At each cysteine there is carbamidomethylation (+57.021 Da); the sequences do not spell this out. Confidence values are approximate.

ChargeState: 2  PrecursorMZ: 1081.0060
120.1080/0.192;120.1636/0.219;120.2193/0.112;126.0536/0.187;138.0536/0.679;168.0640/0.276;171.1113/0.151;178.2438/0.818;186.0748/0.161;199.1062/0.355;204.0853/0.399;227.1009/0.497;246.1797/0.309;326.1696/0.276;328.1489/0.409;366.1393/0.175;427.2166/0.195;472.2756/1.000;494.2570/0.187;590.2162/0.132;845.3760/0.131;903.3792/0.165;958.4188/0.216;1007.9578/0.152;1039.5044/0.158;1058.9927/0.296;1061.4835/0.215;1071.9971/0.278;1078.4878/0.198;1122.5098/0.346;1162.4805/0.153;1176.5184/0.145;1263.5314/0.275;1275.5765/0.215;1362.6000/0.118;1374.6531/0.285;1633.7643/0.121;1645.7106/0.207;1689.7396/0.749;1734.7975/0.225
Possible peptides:
1) TPEVTCVVVDVSHEDPEVK with a sodium ion in place of a proton (+21.982 Da) (unlocalised) (prob. 0.90)
Precursor neutral mass: 2159.997 Da
Matched peaks: a2 171.1113, b2 199.1062, int. PE 227.1009, y2 246.1797, int. PEV 326.1696, b3 328.1489, b4 427.2166, y4 472.2756, b15²⁺ 845.3760, b17²⁺ 958.4188, b18²⁺ 1007.9578, y9 1039.5044, precursor-H2O²⁺ 1071.9971, b10 1122.5098, y10 1176.5184, y11 1275.5765, y12 1374.6531, y14 1633.7643, b15 1689.7396, y15 1734.7975

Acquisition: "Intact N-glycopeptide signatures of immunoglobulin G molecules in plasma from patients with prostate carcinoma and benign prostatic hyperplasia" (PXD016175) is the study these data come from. Material from Homo sapiens was analysed. Conditions of this sample: material: blood plasma, purified IgG; clinical group: prostate carcinoma; extract: HILIC N-glycopeptide enrichment. For digestion, trypsin was used. Run on Orbitrap Fusion Lumos, fragmented with HCD.